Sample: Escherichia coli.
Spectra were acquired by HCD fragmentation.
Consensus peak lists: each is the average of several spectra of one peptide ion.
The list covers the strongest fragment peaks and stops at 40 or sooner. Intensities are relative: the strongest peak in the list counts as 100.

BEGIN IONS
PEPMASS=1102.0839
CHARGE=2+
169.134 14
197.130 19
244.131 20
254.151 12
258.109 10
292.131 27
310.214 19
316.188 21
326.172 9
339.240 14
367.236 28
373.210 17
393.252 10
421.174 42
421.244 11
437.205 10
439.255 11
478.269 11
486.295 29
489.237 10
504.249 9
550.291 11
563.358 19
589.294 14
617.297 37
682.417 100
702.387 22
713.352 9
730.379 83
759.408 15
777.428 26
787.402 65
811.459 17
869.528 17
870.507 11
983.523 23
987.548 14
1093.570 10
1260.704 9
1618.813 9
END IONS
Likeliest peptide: TKIELDQDYIDERLPVAGK - possible, 60%
Peak identities: y8+ at 869.528, y17++ at 987.548, precursor-NH3++ at 1093.570, y11+ at 1260.704, y14+ at 1618.813